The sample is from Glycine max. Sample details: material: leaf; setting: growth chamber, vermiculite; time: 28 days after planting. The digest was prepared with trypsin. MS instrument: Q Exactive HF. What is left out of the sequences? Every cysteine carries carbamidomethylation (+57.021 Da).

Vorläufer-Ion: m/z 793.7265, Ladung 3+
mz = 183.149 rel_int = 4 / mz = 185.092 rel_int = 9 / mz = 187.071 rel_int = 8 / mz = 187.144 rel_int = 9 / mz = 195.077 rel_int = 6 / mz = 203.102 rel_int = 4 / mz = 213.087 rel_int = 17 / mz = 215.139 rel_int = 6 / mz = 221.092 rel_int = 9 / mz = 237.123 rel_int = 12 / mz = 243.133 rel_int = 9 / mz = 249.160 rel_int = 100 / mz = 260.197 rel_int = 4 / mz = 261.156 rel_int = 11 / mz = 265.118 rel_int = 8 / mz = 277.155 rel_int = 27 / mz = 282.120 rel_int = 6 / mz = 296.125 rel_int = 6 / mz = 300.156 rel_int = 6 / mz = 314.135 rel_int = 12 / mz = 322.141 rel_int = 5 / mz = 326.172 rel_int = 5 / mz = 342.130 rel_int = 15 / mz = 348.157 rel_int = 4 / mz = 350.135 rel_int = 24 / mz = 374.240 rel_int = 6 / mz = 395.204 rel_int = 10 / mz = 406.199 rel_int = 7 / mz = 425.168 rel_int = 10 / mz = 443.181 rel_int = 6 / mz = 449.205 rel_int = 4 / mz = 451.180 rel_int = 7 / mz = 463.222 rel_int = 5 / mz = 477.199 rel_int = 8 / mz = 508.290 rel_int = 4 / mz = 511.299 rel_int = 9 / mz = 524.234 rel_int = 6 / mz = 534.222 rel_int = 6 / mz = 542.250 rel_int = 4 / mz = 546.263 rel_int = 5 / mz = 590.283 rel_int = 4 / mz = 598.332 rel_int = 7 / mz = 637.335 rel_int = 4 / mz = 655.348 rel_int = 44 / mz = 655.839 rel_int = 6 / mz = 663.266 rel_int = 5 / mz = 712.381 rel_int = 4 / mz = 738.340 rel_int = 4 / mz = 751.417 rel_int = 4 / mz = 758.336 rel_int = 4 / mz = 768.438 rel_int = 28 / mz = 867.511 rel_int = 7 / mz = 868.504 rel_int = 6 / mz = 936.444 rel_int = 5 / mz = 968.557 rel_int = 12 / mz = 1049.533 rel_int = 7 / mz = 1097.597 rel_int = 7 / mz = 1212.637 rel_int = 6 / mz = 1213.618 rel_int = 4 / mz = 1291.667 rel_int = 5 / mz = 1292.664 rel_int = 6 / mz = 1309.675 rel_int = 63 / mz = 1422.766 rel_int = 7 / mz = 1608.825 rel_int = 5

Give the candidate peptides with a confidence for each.
- YIETTYGELPDETVLGSHLNK	secure

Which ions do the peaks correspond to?
- 185.092: int(PD-CO)
- 187.071: int(GE)
- 203.102: int(TT)
- 213.087: int(PD)
- 215.139: int(IE-CO)
- 221.092: int(YG)
- 237.123: int(TY-CO)
- 243.133: int(IE)
- 249.160: a2+
- 261.156: y2+
- 265.118: int(TY)
- 277.155: b2+
- 282.120: int(GSH)
- 300.156: int(GEL)
- 322.141: int(TYG)
- 326.172: int(LPD)
- 342.130: int(PDE)
- 350.135: int(YGE)
- 374.240: y3+
- 395.204: int(LGSH)
- 406.199: b3+
- 443.181: int(PDET)
- 451.180: int(TYGE)
- 463.222: int(YGEL)
- 511.299: y4+
- 542.250: int(PDETV)
- 590.283: b5-H2O+
- 598.332: y5+
- 655.348: y6+
- 751.417: y7-NH3+
- 768.438: y7+
- 867.511: y8+
- 968.557: y9+
- 1097.597: y10+
- 1212.637: y11+
- 1291.667: y12-H2O+
- 1292.664: y12-H2O+ isotope
- 1309.675: y12+
- 1422.766: y13+
- 1608.825: y15+

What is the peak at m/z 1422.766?
At m/z 1422.766 the ion is y13+, which denotes the last 13 residues (LPDETVLGSHLNK), charge 1+.

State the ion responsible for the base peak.
mz=249.160; ion=a2+; description=the first 2 residues (YI), charge 1+, minus CO